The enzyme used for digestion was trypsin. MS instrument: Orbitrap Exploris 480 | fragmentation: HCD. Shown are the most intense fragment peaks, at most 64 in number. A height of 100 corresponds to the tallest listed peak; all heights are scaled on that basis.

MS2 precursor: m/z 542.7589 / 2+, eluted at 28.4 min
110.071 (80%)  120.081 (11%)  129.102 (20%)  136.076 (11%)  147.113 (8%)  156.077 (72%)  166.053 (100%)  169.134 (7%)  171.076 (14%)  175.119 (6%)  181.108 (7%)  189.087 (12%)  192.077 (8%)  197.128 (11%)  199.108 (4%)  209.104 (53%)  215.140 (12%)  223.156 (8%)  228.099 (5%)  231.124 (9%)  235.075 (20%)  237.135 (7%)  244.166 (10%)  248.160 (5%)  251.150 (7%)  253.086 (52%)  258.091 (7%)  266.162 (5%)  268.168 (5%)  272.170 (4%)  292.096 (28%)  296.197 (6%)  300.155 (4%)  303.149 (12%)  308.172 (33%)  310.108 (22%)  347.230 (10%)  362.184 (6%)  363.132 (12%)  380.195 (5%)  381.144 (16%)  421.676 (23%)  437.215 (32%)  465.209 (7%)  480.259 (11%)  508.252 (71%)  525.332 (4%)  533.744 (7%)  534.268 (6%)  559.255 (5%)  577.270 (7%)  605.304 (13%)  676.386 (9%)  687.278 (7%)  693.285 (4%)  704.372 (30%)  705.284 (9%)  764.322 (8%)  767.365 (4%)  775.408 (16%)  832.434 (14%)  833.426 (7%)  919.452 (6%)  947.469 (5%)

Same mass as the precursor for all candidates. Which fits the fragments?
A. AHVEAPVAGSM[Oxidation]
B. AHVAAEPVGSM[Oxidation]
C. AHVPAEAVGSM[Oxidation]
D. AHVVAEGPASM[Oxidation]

A, sequence AHVEAPVAGSM[Oxidation].

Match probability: 99%
Fragment assignments:
ion	m/z
H immonium	110.071
y1	166.053
int PV-CO	169.134
a2	181.108
y2-CH4SO	189.087
int PV	197.128
b2	209.104
y2-H2O	235.075
int HV	237.135
y2	253.086
int APV	268.168
y3-H2O	292.096
int VEA	300.155
b3	308.172
y3	310.108
y4-H2O	363.132
y4	381.144
b4	437.215
a5	480.259
b5	508.252
y6-H2O	559.255
y6	577.270
b6	605.304
b7	704.372
b8	775.408
b9	832.434